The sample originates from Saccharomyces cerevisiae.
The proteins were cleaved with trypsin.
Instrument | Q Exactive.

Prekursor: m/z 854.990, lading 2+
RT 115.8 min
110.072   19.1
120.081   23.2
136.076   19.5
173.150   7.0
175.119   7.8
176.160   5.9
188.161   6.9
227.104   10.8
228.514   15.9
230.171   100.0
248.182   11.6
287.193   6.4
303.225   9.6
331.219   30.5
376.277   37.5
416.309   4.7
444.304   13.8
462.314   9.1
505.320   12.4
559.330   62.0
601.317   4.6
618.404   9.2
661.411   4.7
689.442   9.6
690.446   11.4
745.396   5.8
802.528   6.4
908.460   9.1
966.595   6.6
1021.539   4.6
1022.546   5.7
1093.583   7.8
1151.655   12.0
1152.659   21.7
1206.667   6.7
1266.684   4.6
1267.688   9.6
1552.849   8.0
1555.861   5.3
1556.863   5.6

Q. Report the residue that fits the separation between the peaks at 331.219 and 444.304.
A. Difference 113.085, in line with leucine or isoleucine (L/I) (residue mass 113.084).

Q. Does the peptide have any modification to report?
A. The answer is yes: a TMT 6/10/11-plex tag on the N-terminus and a TMT 6/10/11-plex tag on K11.

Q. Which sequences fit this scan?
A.
* (tmt)-TLNGEYIALEK(tmt), fairly high

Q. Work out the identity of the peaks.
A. 136.08 Imm-Y, 230.17 whole tag, 303.23 a1, 331.22 b1, 376.28 y1, 416.31 a2, 444.30 b2, 505.32 y2, 618.40 y3, 689.44 y4, 802.53 y5, 1151.66 y8

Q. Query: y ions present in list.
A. y1, y2, y3, y4, y5 and y8.